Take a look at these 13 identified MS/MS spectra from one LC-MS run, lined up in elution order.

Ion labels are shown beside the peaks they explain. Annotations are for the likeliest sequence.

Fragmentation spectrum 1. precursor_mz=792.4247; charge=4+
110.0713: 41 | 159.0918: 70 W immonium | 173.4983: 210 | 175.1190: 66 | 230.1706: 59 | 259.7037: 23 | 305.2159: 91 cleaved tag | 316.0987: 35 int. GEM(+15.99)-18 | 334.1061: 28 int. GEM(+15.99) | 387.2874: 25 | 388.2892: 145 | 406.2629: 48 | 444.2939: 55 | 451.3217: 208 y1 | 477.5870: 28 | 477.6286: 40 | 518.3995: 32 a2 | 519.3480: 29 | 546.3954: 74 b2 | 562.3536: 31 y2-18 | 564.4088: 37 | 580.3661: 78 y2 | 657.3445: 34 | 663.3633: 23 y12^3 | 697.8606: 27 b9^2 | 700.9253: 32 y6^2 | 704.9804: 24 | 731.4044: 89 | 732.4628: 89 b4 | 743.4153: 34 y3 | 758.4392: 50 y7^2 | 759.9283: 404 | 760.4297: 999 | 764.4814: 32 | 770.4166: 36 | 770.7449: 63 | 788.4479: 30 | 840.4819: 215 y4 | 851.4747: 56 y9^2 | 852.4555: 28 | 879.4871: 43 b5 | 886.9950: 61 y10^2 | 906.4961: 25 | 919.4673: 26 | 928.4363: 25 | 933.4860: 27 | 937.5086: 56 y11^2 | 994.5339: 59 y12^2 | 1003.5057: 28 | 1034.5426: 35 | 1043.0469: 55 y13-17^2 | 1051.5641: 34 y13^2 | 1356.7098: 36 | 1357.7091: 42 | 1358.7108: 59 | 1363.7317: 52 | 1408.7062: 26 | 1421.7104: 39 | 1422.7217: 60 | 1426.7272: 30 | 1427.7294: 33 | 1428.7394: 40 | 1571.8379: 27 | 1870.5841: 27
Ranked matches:
1) K(+304.21)LGEM(+15.99)WNNTAADDK(+304.21)QPYEK(+304.21) (very likely, 95%)

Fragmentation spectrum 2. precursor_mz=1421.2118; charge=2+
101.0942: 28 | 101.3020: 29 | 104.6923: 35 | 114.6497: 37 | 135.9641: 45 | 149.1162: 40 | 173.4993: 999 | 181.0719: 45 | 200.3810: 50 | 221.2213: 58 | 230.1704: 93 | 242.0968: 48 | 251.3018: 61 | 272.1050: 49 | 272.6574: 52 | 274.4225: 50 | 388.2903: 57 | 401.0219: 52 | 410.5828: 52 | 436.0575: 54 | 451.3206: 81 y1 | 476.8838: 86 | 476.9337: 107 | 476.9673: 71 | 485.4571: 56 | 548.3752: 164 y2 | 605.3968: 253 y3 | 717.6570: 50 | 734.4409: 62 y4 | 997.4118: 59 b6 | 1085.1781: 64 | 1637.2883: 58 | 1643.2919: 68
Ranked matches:
1) (+304.21)-C(+57.02)C(+57.02)AADDK(+304.21)EAC(+57.02)FAVEGPK(+304.21) picked at isotope +1 (very likely, 90%)

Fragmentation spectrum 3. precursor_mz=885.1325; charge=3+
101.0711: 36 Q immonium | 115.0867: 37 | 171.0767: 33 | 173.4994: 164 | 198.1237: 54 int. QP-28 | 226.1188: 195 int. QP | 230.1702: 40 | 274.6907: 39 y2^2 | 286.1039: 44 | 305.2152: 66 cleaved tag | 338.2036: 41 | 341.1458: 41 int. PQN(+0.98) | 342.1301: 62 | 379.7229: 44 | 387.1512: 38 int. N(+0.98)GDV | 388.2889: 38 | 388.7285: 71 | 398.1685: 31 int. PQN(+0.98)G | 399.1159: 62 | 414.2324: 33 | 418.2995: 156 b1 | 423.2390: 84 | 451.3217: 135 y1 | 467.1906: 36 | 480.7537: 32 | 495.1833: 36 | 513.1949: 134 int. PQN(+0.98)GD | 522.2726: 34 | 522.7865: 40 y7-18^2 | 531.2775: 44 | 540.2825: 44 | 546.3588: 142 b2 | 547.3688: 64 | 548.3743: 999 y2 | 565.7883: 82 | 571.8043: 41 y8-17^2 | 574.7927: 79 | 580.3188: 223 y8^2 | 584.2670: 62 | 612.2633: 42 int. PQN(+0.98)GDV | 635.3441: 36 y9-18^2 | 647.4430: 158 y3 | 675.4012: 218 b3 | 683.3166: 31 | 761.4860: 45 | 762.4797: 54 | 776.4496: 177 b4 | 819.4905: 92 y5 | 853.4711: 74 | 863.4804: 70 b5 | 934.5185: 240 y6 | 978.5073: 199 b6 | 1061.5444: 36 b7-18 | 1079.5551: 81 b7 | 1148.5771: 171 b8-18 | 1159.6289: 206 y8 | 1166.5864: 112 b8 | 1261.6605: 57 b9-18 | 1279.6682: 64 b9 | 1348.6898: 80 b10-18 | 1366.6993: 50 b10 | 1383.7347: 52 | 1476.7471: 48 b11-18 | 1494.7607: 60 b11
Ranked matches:
1) (+304.21)-LQETSDTSLSQPQN(+0.98)GDVPK(+304.21) (near certain, 99%)

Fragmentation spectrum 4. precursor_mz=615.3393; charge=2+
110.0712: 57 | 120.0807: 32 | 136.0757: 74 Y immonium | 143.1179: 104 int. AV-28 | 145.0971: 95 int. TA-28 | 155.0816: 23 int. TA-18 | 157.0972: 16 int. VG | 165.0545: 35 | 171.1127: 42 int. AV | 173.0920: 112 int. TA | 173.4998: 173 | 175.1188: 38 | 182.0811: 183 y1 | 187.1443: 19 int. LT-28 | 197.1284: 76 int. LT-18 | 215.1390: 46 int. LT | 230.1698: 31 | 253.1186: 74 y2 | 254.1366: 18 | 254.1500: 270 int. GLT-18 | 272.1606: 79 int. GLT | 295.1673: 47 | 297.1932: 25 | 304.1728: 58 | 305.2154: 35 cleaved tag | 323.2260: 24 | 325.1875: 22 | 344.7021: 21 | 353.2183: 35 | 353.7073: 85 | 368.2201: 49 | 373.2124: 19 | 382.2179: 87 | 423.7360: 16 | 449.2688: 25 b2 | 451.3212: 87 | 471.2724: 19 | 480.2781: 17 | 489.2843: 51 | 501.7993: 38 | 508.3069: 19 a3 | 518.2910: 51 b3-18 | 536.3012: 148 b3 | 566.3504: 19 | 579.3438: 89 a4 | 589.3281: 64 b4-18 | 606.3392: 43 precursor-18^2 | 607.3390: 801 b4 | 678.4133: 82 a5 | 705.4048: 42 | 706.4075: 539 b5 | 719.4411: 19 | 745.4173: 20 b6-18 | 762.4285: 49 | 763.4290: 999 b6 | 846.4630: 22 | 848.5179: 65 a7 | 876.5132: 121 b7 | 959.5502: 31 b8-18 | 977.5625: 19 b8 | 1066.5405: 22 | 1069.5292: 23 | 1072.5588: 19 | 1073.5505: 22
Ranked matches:
1) (+304.21)-GSSAVGLTAY (near certain, 99%)

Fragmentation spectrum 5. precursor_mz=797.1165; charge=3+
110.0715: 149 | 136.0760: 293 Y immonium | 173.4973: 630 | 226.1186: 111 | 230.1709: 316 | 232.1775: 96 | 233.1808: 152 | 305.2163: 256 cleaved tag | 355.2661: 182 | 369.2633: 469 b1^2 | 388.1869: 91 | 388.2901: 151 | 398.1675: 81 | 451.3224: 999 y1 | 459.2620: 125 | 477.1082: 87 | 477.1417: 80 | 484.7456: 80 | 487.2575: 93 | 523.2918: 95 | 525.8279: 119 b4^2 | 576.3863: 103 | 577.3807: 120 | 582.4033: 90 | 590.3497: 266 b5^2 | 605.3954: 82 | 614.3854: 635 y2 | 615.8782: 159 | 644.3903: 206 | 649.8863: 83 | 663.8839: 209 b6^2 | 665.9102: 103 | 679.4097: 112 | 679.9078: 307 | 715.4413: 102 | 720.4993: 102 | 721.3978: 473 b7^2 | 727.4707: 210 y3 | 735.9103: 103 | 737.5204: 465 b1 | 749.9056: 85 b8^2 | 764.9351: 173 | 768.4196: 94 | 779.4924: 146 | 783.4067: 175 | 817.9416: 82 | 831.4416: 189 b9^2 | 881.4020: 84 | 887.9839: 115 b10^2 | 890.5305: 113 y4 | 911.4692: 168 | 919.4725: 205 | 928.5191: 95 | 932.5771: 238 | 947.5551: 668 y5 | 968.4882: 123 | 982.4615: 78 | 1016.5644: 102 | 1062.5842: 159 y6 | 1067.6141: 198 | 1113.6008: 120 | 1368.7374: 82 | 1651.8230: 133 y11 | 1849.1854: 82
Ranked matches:
1) (+304.21)-K(+304.21)PSEEFN(+0.98)GYLYK(+304.21) picked at isotope +1 (very likely, 90%)

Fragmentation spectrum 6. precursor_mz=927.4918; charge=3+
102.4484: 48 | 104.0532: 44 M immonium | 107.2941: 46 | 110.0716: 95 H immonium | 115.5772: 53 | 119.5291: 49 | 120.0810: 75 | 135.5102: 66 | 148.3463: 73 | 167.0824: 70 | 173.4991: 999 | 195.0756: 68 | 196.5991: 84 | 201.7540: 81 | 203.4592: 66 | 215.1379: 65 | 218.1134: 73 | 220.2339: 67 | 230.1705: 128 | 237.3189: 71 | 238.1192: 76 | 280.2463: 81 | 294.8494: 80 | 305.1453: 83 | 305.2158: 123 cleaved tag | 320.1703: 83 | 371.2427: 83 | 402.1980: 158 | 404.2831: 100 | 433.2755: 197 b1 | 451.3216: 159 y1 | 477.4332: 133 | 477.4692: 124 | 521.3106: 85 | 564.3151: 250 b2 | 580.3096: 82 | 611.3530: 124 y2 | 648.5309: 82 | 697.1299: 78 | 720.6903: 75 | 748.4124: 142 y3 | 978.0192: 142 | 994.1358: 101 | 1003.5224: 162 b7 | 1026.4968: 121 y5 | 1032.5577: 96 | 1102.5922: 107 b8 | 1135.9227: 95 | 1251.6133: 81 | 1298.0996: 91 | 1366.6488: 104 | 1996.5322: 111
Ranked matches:
1) (+304.21)-QMPIGGDVPALQLQYDHC(+57.02)K(+304.21) picked at isotope +2 (very likely, 85%)

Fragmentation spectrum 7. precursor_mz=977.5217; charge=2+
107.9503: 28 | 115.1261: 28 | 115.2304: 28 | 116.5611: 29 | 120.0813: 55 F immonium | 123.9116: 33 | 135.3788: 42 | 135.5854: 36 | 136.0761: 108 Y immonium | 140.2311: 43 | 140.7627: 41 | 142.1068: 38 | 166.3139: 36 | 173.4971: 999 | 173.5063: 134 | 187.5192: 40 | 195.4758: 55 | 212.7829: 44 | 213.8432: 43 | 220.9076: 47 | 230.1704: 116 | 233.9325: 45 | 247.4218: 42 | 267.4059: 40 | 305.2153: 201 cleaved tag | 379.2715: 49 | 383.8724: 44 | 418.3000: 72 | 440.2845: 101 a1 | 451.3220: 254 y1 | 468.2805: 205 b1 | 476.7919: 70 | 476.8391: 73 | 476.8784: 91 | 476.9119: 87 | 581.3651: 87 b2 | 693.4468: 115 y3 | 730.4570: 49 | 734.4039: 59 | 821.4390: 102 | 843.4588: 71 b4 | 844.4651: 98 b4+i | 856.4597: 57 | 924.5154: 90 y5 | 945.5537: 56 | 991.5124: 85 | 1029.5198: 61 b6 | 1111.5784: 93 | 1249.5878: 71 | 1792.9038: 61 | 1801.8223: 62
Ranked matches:
1) (+304.21)-YIFDADC(+57.02)ALEK(+304.21) picked at isotope +1 (near certain, 99%)

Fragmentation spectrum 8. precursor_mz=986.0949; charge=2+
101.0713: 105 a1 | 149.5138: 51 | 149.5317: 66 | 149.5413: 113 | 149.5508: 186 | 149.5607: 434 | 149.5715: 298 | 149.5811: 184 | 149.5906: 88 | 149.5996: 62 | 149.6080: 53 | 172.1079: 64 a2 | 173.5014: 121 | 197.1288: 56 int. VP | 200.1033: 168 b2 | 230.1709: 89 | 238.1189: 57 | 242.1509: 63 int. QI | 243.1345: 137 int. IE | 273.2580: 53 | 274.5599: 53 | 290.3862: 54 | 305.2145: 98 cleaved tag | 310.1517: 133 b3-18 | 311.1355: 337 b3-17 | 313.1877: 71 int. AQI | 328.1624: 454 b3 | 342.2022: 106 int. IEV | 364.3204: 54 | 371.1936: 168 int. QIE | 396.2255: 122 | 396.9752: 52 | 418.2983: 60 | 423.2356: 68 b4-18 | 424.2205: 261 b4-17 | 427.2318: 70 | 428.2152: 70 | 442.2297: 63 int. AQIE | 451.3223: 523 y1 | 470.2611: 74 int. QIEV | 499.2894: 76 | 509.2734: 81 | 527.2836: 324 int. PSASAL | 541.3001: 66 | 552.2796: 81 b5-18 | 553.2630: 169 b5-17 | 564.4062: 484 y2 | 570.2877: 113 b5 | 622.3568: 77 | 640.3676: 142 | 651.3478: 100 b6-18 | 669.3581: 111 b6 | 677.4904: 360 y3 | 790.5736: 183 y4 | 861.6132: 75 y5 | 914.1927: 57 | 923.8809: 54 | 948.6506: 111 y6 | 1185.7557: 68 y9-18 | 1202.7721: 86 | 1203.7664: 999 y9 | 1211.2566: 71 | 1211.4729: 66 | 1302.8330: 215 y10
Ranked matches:
1) QAQIEVVPSASALIIK(+304.21) (near certain, 99%)

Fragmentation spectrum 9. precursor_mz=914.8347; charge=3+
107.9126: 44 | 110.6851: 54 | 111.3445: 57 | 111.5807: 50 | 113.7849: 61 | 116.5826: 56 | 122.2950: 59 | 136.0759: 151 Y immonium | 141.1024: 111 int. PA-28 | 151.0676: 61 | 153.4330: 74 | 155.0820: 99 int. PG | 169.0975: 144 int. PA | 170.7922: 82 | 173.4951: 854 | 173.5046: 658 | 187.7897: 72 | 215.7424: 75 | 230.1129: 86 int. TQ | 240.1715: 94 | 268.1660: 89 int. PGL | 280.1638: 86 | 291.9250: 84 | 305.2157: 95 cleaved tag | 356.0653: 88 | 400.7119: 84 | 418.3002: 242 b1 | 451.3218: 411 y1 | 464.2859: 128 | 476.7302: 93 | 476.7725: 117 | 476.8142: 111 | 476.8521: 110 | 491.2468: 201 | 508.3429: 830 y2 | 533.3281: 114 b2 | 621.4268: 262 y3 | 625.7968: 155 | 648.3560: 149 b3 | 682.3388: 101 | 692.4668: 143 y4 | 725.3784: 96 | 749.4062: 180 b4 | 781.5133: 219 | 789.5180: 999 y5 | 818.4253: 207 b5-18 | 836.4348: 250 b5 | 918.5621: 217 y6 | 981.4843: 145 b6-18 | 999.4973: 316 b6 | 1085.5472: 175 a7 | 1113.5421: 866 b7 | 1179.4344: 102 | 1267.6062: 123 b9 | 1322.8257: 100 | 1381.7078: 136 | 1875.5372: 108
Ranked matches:
1) (+304.21)-LDDTSYNPGLLTTQEPAIGK(+304.21) picked at isotope +1 (near certain, 98%)

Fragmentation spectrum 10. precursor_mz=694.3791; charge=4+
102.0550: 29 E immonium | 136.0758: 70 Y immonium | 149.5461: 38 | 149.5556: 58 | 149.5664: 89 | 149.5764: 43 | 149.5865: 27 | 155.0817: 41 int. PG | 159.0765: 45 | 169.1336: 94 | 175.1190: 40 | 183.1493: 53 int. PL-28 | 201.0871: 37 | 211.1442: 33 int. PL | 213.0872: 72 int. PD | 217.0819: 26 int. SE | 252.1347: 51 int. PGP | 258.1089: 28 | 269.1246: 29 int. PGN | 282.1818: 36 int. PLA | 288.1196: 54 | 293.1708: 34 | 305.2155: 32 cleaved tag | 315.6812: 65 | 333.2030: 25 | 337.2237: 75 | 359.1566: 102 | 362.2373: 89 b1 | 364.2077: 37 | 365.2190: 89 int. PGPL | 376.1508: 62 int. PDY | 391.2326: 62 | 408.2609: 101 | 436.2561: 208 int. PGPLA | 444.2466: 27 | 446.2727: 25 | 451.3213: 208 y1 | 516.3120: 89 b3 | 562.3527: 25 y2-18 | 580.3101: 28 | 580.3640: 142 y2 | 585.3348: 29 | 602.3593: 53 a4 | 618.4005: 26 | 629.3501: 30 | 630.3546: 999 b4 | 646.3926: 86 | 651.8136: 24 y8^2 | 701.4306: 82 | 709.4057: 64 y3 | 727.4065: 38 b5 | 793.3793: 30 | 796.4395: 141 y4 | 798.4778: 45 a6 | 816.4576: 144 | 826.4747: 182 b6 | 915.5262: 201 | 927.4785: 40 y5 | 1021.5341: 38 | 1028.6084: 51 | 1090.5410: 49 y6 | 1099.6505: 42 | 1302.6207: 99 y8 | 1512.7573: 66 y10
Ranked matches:
1) (+304.21)-GPGNPVPGPLAPLPDYMSEEK(+304.21) picked at isotope +1 (near certain, 99%)

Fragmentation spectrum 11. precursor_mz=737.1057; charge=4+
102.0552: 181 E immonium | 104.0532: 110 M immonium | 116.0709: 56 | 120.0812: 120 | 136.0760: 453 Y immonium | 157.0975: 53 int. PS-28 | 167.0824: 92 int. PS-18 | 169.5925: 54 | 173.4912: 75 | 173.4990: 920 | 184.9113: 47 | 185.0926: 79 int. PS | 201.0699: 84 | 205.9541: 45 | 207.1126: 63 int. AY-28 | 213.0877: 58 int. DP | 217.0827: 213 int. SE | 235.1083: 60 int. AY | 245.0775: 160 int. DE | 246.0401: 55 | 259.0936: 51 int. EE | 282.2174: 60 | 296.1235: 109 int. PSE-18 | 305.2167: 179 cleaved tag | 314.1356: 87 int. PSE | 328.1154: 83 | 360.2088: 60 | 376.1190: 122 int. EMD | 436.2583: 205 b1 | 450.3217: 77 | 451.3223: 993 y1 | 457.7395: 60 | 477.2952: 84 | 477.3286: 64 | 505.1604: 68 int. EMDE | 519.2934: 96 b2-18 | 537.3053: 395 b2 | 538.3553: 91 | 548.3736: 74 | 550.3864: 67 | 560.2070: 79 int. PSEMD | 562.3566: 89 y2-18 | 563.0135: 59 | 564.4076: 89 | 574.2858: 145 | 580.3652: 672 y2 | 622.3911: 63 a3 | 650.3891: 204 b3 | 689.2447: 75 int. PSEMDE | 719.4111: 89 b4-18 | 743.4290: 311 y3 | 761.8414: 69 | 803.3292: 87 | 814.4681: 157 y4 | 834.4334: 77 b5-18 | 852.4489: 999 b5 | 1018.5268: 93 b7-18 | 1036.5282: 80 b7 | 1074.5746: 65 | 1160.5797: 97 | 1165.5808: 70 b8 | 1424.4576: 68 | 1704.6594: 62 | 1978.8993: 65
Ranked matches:
1) (+304.21)-MTLSDPSEMDELMSEEAYEK(+304.21) picked at isotope +2 (near certain, 99%)

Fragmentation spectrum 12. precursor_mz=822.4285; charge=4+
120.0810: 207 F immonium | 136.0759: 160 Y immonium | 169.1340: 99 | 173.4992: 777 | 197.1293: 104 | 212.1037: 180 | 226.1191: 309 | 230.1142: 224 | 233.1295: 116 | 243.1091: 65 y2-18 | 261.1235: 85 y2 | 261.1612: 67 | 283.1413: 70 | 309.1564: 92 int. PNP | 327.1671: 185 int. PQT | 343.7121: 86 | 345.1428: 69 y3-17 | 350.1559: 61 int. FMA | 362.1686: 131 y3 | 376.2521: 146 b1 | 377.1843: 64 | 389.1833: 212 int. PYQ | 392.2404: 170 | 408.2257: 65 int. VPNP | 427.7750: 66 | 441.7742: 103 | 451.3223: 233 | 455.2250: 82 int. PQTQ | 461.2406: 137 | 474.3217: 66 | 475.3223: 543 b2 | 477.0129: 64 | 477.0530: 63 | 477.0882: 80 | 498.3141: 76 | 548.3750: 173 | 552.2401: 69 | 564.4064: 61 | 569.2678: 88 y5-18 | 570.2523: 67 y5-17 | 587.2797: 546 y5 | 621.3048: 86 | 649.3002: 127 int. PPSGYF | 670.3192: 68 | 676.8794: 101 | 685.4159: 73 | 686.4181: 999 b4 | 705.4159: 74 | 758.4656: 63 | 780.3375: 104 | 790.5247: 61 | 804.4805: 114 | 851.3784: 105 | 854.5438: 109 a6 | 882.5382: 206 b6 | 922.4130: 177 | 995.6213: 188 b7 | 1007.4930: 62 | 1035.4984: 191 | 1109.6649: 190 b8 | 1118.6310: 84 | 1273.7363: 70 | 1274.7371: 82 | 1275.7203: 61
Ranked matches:
1) (+304.21)-AVPNPVINPYQPAPPSGYFMAAIPQTQN (very likely, 90%)

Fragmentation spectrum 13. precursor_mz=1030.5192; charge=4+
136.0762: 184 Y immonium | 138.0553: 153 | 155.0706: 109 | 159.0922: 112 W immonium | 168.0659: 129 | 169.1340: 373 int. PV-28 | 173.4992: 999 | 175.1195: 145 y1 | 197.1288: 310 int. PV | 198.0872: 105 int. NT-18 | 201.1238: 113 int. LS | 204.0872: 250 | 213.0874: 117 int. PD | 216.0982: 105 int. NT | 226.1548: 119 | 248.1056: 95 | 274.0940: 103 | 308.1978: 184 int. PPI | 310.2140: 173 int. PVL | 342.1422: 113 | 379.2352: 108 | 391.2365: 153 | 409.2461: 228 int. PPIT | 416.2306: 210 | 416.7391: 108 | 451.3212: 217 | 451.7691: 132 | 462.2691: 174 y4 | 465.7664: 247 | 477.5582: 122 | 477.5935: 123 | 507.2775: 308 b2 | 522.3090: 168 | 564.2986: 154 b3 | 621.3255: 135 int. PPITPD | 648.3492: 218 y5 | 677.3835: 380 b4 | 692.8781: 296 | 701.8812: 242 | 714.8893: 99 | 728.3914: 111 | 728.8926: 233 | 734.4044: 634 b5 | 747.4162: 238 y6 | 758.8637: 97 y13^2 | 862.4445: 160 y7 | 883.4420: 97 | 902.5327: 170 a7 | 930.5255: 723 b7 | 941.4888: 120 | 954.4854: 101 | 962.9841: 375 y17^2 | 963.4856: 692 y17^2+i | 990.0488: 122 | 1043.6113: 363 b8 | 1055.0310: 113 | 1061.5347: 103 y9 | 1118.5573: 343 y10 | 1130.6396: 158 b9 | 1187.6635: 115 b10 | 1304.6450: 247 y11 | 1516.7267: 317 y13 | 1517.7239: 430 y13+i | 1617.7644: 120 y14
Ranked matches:
1) (+304.21)-SN(+0.98)GLGPVLSGNTAYPVISC(+57.02)PPITPDWGAQDVWSSLR picked at isotope +2 (very likely, 90%)

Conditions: The sample originates from Mus musculus. The study tests whether the microbial metabolite imidazole propionate (ImP) drives atherosclerosis through the imidazoline-1 receptor in myeloid cells. Mouse bone marrow-derived macrophages and embryonic fibroblasts were treated in vitro with or without ImP (10 µM), with or without the receptor antagonist AGN192403, for 3 h, then analysed by proteomics and phosphoproteomics. The digest was prepared with trypsin. The measurements used Orbitrap Fusion as the mass spectrometer and HCD for fragmentation.